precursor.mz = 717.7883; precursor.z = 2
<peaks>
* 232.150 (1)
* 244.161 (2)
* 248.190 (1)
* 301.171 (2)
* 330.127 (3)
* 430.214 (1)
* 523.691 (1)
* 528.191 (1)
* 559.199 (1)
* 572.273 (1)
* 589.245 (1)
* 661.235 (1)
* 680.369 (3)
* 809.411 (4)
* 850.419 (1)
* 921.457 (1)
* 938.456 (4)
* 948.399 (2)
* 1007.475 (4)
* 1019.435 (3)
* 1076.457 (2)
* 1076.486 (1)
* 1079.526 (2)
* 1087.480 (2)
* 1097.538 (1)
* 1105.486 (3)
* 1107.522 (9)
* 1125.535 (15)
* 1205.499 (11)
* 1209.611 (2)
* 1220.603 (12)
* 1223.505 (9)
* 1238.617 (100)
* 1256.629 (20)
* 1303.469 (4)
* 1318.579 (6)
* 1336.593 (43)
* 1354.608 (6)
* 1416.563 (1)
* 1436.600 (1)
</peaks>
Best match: R[Label:13C(6)]S[Phospho]S[Phospho]EER[Label:13C(6)]EAGEI [0.99]
Mods: a heavy SILAC label on R1, phosphorylation on S2, phosphorylation on S3 and a heavy SILAC label on R6; Chemical formula: C37[13C]12H85N17O28P2; Theoretical neutral mass: 1433.5628 Da; Share of listed intensity explained: 15%; Bond coverage: 6 of 10; Protein: Putative RNA-binding protein Luc7-like 2 (LUC7L2, Q9Y383); Location: 382-392; Order not fixed by the main ion series: R1-S2, R6-E7, A8-E10
What each peak is: y6 680.369, y7 809.411, y8 938.456, b2 330.127, b7 2+ 523.691, b10 1303.469, y9-H3PO4 1007.475, b2-H3PO4 232.150, b4-H3PO4 528.191, b7-H3PO4 948.399, b8-H3PO4 1019.435, b9-H3PO4 1076.457, b10-H3PO4 1205.499

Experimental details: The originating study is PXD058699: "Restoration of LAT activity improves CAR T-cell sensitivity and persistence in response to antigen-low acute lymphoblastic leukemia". Sample source (organism): Homo sapiens. Digestion was done with trypsin. The measurements were made on Q Exactive HF-X. Note that fragments of known charge are reported as if singly charged.